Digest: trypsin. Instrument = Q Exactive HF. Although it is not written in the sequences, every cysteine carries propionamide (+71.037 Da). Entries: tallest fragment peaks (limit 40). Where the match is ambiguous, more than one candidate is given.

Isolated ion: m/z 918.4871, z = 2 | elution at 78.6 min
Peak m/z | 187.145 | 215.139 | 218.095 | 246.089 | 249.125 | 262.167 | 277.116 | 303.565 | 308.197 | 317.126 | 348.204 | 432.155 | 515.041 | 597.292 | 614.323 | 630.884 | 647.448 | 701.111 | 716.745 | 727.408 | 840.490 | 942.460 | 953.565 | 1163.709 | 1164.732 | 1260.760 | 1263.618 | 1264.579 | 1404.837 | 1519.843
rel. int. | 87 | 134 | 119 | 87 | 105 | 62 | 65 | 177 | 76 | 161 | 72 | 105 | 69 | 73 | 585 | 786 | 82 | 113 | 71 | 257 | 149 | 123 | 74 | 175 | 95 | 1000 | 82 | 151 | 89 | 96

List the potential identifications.
CAADGSPPLLLLPENVR (0.99)

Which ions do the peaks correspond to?
614.323 → y5
727.408 → y6 +L
840.490 → y7 +L
953.565 → y8 +L
1163.709 → y10 +PL
1260.760 → y11 +P
630.884 → y11²⁺
1519.843 → y14 +DGS
246.089 → b2 +CA
317.126 → b3 +A
432.155 → b4 +D
597.292 → y5-NH3
218.095 → a2
308.197 → internal-PPL
647.448 → internal-PPLLLL

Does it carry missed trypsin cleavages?
No missed cleavages.

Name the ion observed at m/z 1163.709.
mz=1163.709; ion=y10; description=the last 10 residues (PLLLLPENVR), charge 1+

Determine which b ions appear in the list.
b2, b3 and b4.